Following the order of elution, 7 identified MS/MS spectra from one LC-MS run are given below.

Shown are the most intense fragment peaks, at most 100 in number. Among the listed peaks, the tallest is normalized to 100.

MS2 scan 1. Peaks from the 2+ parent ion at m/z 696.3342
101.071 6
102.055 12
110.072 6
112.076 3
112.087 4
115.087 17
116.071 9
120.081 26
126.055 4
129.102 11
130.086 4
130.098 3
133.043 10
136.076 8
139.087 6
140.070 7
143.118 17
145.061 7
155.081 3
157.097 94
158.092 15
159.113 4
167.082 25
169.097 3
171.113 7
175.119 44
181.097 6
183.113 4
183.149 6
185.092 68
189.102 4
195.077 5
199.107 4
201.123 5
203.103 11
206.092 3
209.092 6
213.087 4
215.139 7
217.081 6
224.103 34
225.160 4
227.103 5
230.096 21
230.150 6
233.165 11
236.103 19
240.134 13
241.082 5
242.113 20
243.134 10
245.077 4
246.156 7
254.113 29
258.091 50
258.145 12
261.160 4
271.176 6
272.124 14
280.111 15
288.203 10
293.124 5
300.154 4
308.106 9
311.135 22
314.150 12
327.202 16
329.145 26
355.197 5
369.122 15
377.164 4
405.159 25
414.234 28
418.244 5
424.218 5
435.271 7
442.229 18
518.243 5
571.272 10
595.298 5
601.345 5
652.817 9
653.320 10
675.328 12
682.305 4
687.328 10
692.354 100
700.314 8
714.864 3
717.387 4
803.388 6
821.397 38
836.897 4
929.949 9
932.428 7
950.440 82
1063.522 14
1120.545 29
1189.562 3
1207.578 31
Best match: SPSGIEEPC[+57.0215]FIR (99%)
Mods: carbamidomethylation on C9
Theoretical neutral mass: 1390.6551 Da
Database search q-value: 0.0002
Fragment matches: 692.35 = y5; 157.10 = a2; 950.44 = y7; 185.09 = b2; 258.09 = int. PC[+57.0215]; 175.12 = y1; 821.40 = y6; 224.10 = int. PSG-H2O; 1207.58 = y10; 254.11 = b3-H2O; 1120.55 = y9; 414.23 = a5; 120.08 = imm F; 329.15 = b4; 405.16 = int. PC[+57.0215]F; 167.08 = b2-H2O; 311.14 = b4-H2O; 230.10 = int. PC[+57.0215]-CO; 242.11 = int. PSG; 442.23 = b5; 143.12 = int. GI-CO; 280.11 = int. C[+57.0215]F-CO; 158.09 = y1-NH3; 1063.52 = y8; 272.12 = b3; 240.13 = int. SGI-H2O; 675.33 = y5-NH3; 102.06 = imm E; 258.15 = int. SGI; 233.17 = int. FI-CO; 571.27 = b6; 288.20 = y2; 243.13 = int. IE; 133.04 = imm C(cam); 687.33 = prec-H2O++; 653.32 = y11++ 13C; 308.11 = int. C[+57.0215]F; 652.82 = y11++; 700.31 = b7; 215.14 = int. IE-CO; 171.11 = int. GI; 932.43 = y7-H2O; 435.27 = y3; 145.06 = int. SG; 271.18 = y2-NH3; 209.09 = int. EP-H2O; 803.39 = y6-H2O; 595.30 = y4; 418.24 = y3-NH3; 424.22 = b5-H2O; 518.24 = int. PC[+57.0215]FI; 355.20 = int. PSGI; 227.10 = int. EP; 300.15 = int. GIE; 112.09 = imm R-NH3; 199.11 = int. EP-CO; 682.31 = b7-H2O; 261.16 = int. FI; 1189.56 = y10-H2O

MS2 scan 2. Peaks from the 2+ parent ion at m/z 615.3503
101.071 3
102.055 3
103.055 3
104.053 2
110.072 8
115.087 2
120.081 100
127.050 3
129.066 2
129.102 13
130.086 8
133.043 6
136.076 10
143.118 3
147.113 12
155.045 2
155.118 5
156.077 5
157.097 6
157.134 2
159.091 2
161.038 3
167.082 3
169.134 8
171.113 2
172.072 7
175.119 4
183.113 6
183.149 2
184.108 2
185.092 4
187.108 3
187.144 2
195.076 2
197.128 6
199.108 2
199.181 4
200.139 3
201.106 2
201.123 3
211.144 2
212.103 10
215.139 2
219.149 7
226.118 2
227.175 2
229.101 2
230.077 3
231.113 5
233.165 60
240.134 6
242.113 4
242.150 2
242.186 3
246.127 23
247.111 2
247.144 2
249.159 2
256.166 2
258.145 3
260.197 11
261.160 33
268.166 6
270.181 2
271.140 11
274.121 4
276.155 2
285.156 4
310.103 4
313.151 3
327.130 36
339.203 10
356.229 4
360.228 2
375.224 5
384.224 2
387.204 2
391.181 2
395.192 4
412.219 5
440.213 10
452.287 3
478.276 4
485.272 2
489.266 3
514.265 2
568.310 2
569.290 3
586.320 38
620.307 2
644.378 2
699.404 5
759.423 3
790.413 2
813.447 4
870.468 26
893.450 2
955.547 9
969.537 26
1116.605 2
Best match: LFVGNLPNDLK (99%)
Mods: none
Theoretical neutral mass: 1228.6816 Da
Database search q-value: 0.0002
Fragment matches: 120.08 = imm F; 233.17 = a2; 586.32 = y5; 327.13 = int. PND; 261.16 = b2; 870.47 = y8; 969.54 = y9; 129.10 = y1-H2O; 147.11 = y1; 260.20 = y2; 271.14 = int. VGN; 440.21 = int. LPND; 212.10 = int. PN; 130.09 = y1-NH3; 219.15 = int. FV-CO; 172.07 = int. GN; 157.10 = int. VG; 375.22 = y3; 699.40 = y6; 813.45 = y7; 285.16 = int. GNL; 242.19 = y2-H2O; 230.08 = int. ND; 489.27 = y4; 569.29 = y5-NH3; 247.14 = int. FV; 485.27 = y9++; 384.22 = int. VGNL; 514.27 = b5-NH3; 183.15 = int. LP-CO; 211.14 = int. LP; 568.31 = y5-H2O; 1116.61 = y10; 184.11 = int. PN-CO; 644.38 = b6; 360.23 = b3

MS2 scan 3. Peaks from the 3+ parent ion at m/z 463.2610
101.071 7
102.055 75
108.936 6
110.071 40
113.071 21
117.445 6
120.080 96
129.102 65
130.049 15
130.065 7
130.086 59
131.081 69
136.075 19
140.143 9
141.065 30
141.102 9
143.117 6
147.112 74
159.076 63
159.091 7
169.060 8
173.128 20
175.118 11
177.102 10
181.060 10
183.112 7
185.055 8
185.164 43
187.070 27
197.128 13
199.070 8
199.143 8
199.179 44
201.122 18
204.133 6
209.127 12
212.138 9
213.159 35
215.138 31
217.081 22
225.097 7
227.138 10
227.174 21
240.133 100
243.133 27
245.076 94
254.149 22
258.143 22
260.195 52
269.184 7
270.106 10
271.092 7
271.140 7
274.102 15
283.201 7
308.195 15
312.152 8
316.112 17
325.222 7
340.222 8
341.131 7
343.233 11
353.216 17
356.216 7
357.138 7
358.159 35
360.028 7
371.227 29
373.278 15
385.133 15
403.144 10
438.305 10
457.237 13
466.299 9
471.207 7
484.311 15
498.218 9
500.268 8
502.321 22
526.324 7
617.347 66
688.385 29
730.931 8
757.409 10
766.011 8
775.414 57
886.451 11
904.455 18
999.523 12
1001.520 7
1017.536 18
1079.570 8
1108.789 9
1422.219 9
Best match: GTVLLESADELLK (99%)
Mods: none
Theoretical neutral mass: 1386.7606 Da
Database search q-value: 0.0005
Fragment matches: 240.13 = b3-H2O; 102.06 = imm E; 147.11 = y1; 131.08 = a2; 617.35 = y5; 129.10 = y1-H2O; 159.08 = b2; 130.09 = y1-NH3; 775.41 = y7; 260.20 = y2; 358.16 = int. DEL; 141.07 = b2-H2O; 371.23 = b4; 688.39 = y6; 502.32 = y4; 258.14 = b3; 904.46 = y8; 1017.54 = y9; 316.11 = int. ADE; 353.22 = b4-H2O; 274.10 = int. SAD; 373.28 = y3; 484.31 = b5; 999.52 = y9-H2O; 343.23 = a4; 886.45 = b9; 757.41 = y7-H2O; 403.14 = int. ESAD; 466.30 = b5-H2O; 500.27 = y9-H2O++; 356.22 = int. LLE

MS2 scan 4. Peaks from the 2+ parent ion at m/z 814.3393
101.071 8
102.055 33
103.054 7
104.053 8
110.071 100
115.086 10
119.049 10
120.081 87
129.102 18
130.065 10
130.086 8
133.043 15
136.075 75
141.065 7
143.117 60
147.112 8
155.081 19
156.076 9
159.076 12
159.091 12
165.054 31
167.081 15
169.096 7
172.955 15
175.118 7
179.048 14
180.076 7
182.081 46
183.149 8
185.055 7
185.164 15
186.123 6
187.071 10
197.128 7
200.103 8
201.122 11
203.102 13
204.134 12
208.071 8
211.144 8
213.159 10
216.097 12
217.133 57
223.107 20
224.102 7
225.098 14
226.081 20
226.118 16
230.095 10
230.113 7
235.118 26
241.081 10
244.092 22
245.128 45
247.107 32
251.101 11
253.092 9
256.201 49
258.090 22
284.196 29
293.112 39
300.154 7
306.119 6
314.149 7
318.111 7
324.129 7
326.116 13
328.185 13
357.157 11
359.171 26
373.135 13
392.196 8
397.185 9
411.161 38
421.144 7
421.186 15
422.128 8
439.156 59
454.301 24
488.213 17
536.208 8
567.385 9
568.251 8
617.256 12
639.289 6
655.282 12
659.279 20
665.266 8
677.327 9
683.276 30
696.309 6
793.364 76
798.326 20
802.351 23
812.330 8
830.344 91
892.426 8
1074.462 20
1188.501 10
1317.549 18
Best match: DADHPFFPFNEEY (98%)
Mods: none
Theoretical neutral mass: 1626.6627 Da
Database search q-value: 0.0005
Fragment matches: 110.07 = imm H; 830.34 = b7; 120.08 = imm F; 136.08 = imm Y; 439.16 = b4; 182.08 = y1; 293.11 = y2-H2O; 411.16 = a4; 102.06 = imm E; 683.28 = b6; 359.17 = int. PFN; 802.35 = a7; 798.33 = y6; 659.28 = b11++; 1074.46 = b9; 1317.55 = b11; 488.21 = int. PFNE; 373.14 = int. NEE; 159.08 = a2; 617.26 = int. PFNEE; 655.28 = y10-NH3++; 1188.50 = b10; 187.07 = b2; 665.27 = b6-H2O; 812.33 = b7-H2O; 536.21 = b5; 392.20 = int. PFF; 324.13 = int. ADH; 421.14 = b4-H2O

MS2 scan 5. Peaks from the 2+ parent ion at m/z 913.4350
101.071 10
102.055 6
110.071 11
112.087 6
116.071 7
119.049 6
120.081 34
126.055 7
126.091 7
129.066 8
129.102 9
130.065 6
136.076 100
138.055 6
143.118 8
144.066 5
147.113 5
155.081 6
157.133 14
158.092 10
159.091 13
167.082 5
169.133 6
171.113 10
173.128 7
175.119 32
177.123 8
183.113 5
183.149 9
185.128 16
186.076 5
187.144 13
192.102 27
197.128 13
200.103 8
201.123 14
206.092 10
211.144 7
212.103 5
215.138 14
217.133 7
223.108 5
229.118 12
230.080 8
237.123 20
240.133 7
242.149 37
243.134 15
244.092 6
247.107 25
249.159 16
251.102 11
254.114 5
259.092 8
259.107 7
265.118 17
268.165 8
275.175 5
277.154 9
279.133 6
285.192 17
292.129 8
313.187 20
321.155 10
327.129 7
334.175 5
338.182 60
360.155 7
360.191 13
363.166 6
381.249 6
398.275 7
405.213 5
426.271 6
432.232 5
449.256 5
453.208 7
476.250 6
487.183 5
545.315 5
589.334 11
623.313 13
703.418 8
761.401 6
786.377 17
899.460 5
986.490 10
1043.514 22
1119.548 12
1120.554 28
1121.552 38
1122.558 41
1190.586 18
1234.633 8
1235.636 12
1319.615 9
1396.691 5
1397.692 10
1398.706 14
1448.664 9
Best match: YTIEEFGSLYGLDYR (99%)
Mods: none
Theoretical neutral mass: 1824.8570 Da
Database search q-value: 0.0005
Fragment matches: 136.08 = imm Y; 338.18 = y2; 120.08 = imm F; 175.12 = y1; 247.11 = b2-H2O; 1043.51 = y9; 237.12 = a2; 1190.59 = y10; 786.38 = y6; 265.12 = b2; 623.31 = y5; 360.19 = b3-H2O; 158.09 = y1-NH3; 986.49 = y8; 321.16 = y2-NH3; 1319.62 = y11; 1448.66 = y12; 292.13 = int. FGS; 453.21 = y3; 112.09 = imm R-NH3; 102.06 = imm E; 405.21 = int. FGSL; 899.46 = y7; 334.18 = int. LYG

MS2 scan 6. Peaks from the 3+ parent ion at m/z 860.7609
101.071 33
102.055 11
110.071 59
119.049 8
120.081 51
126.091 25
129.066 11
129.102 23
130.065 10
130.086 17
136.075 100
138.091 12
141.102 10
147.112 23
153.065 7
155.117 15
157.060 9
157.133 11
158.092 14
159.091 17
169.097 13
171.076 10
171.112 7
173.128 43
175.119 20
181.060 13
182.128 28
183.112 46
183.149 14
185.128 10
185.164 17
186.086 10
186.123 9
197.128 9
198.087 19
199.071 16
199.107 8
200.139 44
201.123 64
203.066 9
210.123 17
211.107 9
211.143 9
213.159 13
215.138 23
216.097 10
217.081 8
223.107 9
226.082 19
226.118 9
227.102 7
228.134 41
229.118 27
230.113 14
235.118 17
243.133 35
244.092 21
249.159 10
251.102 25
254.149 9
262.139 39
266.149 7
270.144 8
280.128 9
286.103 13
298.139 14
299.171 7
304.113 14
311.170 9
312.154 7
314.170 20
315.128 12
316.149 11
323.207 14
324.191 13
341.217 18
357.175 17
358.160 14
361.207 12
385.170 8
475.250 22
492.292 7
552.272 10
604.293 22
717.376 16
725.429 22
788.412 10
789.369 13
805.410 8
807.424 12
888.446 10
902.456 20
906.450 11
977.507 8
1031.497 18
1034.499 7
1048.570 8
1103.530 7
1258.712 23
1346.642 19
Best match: QVLYSDTVQSLSDLENAIENVDK (99%)
Mods: none
Theoretical neutral mass: 2579.2603 Da
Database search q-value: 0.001
Fragment matches: 136.08 = imm Y; 200.14 = a2; 228.13 = b2; 262.14 = y2; 101.07 = a1; 129.10 = y1-H2O; 147.11 = y1; 604.29 = y5; 475.25 = y4; 902.46 = y8; 314.17 = int. AIE; 1346.64 = y12; 1031.50 = y9; 341.22 = b3; 210.12 = b2-H2O; 130.09 = y1-NH3; 357.18 = int. LEN; 717.38 = y6; 358.16 = int. DLE; 298.14 = int. DTV-H2O; 304.11 = int. SDT; 323.21 = b3-H2O; 324.19 = b3-NH3; 789.37 = b7-H2O; 286.10 = int. SDT-H2O; 315.13 = int. ENA; 361.21 = y3; 316.15 = int. DTV; 906.45 = b8; 102.06 = imm E; 788.41 = y7; 888.45 = b8-H2O; 211.11 = b2-NH3; 1103.53 = b10-H2O; 299.17 = int. NAI

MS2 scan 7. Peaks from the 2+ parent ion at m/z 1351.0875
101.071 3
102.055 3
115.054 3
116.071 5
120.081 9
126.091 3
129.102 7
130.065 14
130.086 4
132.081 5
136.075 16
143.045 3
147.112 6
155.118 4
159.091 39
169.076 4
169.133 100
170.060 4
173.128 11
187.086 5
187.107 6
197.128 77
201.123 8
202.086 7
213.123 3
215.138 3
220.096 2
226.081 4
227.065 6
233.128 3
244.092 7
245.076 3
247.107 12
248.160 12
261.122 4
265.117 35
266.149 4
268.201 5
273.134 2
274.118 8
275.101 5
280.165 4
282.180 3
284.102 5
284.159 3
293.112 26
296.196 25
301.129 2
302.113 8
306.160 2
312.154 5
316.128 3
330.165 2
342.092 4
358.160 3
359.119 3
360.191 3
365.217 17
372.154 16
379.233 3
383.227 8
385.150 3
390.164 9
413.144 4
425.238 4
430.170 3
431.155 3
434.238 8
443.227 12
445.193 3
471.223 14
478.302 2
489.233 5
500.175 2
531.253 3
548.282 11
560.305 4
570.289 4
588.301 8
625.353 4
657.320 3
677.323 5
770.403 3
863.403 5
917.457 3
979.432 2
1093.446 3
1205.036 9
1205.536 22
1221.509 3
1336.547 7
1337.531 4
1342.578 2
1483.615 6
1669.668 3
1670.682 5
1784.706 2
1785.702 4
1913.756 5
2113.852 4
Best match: EYPVVSIEDWFDQDDWENWTK (99%)
Mods: none
Theoretical neutral mass: 2700.1656 Da
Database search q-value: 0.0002
Fragment matches: 159.09 = imm W; 265.12 = a2; 293.11 = b2; 296.20 = int. PVV; 1205.54 = y19++ 13C; 136.08 = imm Y; 372.15 = b3-H2O; 471.22 = b4-H2O; 248.16 = y2; 548.28 = y4; 1205.04 = y19++; 120.08 = imm F; 390.16 = b3; 383.23 = int. PVVS; 434.24 = y3; 588.30 = b5; 1336.55 = y10; 129.10 = y1-H2O; 147.11 = y1; 1483.62 = y11; 1913.76 = y14; 863.40 = y6; 275.10 = b2-H2O; 312.15 = int. SIE-H2O; 489.23 = b4; 677.32 = y5; 570.29 = b5-H2O; 560.31 = a5; 130.09 = y1-NH3; 625.35 = int. PVVSIE; 413.14 = int. EDW-H2O; 1785.70 = y13 13C; 770.40 = b7-H2O; 102.06 = a1; 431.16 = int. EDW; 101.07 = imm Q; 531.25 = y4-NH3; 430.17 = int. WEN; 657.32 = b6-H2O; 445.19 = int. SIED; 917.46 = b8; 358.16 = int. IED; 360.19 = int. YPV; 1221.51 = y9; 359.12 = int. DQD; 1093.45 = y8; 1342.58 = prec-NH3++; 1784.71 = y13; 330.17 = int. SIE

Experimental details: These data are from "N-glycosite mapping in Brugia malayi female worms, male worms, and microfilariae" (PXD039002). Species: Brugia malayi. Sample conditions: material: microfilariae; time: microfilariae; treatment: PNGase F deglycosylation in 18O water; extract: total tryptic peptides (no enrichment). Cleavage enzyme: trypsin. Acquired on Q Exactive with HCD.